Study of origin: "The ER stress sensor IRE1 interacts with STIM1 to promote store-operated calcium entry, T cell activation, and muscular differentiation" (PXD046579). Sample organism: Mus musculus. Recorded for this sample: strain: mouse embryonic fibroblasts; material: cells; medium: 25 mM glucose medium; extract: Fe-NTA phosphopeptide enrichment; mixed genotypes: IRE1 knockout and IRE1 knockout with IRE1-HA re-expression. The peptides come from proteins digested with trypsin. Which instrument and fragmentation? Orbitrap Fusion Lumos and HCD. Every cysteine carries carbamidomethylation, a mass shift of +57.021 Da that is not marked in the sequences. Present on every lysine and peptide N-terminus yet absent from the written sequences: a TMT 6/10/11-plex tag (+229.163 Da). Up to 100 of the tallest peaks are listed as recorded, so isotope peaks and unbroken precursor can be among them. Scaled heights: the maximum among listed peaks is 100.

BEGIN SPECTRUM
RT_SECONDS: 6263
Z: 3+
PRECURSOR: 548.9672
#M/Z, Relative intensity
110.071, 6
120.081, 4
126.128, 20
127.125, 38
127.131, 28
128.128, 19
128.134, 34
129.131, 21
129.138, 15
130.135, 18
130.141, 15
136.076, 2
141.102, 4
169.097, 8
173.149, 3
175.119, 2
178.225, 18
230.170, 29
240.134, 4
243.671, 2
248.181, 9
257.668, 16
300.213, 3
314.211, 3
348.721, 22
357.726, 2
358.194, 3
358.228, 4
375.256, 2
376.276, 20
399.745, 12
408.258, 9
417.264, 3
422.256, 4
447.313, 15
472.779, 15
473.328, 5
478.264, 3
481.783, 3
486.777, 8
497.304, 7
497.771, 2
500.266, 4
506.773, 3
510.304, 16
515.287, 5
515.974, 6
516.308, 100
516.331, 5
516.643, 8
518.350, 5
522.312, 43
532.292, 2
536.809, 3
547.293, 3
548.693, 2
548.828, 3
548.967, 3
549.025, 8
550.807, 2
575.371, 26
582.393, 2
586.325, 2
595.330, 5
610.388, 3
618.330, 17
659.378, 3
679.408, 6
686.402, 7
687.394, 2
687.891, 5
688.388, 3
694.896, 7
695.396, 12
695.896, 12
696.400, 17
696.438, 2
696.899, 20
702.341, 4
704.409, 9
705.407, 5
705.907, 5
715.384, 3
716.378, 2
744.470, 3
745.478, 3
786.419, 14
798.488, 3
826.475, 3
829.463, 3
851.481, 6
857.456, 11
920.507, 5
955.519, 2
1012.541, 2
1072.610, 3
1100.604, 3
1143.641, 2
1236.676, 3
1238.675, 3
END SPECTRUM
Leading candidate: QRLS[+79.9663]FEGAAK (confidence 99%)
PTMs: phosphorylation on S4; Calculated monoisotopic mass: 1643.8802 Da; Explained intensity: 57%; Cleavages seen: 9 of 9; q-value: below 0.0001; Order not shown by the fragments: none
Ion assignments:
y1: 376.276
y2: 447.313
y3: 518.350
y4: 575.371
y5: 704.409
y6: 851.481
b1: 358.228
b2++: 257.668
b3++: 314.211
y5-H2O: 686.402
y5-NH3: 687.394
y7-H3PO4: 920.507
b2-NH3: 497.304
b3-NH3: 610.388
b4-H3PO4: 696.438
b4-H3PO4++: 348.721
b5-H3PO4++: 422.256
b6-H3PO4++: 486.777
b7-H3PO4++: 515.287
b8-H3PO4: 1100.604
b8-H3PO4++: 550.807
b9-H3PO4++: 586.325
parent-H3PO4+++: 516.308
parent+++: 548.967
imm. F: 120.081
tag ion: 230.170
reporter ion: 126.128
reporter ion: 127.125
reporter ion: 127.131
reporter ion: 128.128
reporter ion: 128.134
reporter ion: 129.131
reporter ion: 129.138
reporter ion: 130.135
reporter ion: 130.141
parent-H3PO4+++ isotope: 516.643
y5 isotope: 705.407